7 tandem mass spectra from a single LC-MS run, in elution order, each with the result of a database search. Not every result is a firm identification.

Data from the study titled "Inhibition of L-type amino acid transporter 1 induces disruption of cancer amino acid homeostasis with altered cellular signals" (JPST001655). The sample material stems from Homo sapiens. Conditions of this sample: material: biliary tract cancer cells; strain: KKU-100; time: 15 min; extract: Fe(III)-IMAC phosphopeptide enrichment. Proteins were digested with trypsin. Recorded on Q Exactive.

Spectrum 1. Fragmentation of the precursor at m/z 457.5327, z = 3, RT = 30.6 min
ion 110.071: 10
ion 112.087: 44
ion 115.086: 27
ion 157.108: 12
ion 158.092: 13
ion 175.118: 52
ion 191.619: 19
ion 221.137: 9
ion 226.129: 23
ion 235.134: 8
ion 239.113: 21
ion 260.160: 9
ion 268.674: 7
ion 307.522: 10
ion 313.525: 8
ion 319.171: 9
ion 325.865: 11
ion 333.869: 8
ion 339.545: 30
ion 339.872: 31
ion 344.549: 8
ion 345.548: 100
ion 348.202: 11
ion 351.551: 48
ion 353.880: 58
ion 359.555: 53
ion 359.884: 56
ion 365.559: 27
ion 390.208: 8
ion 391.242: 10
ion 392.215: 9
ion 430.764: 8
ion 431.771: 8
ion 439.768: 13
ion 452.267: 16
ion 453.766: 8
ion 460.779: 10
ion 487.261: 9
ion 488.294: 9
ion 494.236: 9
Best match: no peptide assigned

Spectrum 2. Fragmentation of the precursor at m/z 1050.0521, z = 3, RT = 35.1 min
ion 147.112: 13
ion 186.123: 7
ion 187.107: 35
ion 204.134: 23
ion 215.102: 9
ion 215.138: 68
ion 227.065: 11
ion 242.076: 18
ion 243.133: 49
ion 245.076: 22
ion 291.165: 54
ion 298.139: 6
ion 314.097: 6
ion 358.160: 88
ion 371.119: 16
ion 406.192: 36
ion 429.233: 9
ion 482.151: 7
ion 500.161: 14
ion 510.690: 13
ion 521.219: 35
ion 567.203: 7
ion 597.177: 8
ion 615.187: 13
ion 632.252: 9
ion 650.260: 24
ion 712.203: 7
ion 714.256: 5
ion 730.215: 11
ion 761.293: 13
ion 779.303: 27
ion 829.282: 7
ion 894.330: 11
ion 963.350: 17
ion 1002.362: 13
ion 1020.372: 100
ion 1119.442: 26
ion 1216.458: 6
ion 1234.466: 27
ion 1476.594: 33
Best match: none found

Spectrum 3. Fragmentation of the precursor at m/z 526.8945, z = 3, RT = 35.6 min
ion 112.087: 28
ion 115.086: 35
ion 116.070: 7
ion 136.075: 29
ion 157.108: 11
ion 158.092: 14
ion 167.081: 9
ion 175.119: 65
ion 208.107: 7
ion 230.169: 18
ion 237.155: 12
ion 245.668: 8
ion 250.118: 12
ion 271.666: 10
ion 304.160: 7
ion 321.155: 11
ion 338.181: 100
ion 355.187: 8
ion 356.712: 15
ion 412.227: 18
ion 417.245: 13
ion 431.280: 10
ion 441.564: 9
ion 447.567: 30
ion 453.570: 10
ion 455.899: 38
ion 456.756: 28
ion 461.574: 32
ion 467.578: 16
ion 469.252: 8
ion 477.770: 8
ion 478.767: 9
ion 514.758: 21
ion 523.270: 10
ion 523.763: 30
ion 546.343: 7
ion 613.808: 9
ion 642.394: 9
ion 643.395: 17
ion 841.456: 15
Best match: [+229.1629]-SRS[+79.9663]YS[+79.9663]RDYR (0.10); or [+229.1629]-SRS[+79.9663]Y[+79.9663]SRDYR (0.10); or [+229.1629]-S[+79.9663]RSYS[+79.9663]RDYR (0.05)
Matched peaks (first sequence): 112.087 is immonium R-NH3; 136.075 is immonium Y; 157.108 is y1-H2O; 158.092 is y1-NH3; 175.119 is y1; 230.169 is cleaved tag; 237.155 is b2^2; 271.666 is b3-H3PO4^2; 321.155 is y2-NH3; 338.181 is y2

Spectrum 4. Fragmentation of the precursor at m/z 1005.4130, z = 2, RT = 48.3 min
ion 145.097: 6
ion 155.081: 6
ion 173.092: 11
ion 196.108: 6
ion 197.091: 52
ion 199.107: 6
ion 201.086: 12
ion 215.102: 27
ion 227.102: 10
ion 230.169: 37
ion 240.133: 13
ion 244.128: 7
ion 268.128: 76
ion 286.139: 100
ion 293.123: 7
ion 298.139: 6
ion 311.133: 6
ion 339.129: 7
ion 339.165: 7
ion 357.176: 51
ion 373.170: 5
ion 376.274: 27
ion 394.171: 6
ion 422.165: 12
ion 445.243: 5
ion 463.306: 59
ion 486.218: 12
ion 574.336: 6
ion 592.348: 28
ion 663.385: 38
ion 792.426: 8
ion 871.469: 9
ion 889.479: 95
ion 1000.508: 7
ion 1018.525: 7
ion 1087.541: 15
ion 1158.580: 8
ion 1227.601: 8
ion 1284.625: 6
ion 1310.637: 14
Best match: [+42.0106]-ATAAETS[+79.9663]AS[+79.9663]EPEAESK[+229.1629] (0.55); or [+42.0106]-ATAAET[+79.9663]SAS[+79.9663]EPEAESK[+229.1629] (0.40)
Taxon: Homo sapiens
Matched peaks (first sequence): 145.097 is int. TA-CO; 155.081 is int. TA-H2O; 173.092 is int. TA; 197.091 is b2-H2O; 199.107 is int. EP-CO; 201.086 is int. AE; 215.102 is b2; 227.102 is int. EP; 230.169 is cleaved tag; 244.128 is int. TAA; 268.128 is b3-H2O; 286.139 is b3; 298.139 is int. PEA; 339.165 is b4-H2O; 357.176 is b4; 373.170 is int. TAAE; 376.274 is y1; 463.306 is y2; 486.218 is b5; 574.336 is y3-H2O; 592.348 is y3; 663.385 is y4; 792.426 is y5; 871.469 is y6-H2O; 889.479 is y6; 1000.508 is y7-H2O; 1018.525 is y7; 1087.541 is y8-H3PO4; 1158.580 is y9-H3PO4

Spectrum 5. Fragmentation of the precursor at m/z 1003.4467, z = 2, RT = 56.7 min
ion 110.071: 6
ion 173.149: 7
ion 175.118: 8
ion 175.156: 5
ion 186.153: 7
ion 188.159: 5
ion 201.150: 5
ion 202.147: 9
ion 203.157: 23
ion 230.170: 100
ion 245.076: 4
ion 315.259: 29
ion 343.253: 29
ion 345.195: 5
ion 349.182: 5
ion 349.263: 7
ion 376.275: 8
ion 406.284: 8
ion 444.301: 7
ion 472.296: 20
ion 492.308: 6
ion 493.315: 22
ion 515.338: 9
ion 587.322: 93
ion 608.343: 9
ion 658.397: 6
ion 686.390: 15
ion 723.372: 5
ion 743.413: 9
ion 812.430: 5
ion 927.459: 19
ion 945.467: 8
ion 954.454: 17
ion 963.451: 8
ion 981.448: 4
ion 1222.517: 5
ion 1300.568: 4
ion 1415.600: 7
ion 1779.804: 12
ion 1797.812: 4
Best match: unknown

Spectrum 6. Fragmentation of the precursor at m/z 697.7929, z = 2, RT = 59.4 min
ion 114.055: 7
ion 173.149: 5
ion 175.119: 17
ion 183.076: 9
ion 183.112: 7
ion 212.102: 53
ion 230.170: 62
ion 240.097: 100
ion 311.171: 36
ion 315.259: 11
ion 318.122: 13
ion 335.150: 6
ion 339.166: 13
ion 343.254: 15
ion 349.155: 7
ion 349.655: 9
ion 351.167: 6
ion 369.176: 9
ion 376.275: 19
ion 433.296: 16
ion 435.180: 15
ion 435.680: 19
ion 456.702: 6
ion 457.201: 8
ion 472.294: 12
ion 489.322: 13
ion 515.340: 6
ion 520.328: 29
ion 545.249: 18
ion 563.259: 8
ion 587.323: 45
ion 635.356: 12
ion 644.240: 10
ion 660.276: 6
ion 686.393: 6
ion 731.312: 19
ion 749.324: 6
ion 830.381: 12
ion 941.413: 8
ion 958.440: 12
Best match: not identified

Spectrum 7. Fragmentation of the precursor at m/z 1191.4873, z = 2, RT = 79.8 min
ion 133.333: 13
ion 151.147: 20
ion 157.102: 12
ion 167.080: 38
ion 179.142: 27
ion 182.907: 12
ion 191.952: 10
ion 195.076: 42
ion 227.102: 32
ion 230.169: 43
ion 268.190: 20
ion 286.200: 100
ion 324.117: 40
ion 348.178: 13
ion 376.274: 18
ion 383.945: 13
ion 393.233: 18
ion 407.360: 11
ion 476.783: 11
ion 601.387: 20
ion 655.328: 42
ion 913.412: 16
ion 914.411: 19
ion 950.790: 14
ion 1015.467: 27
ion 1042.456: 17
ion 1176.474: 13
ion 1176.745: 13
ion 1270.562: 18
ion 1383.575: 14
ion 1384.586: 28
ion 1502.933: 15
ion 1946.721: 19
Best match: not identified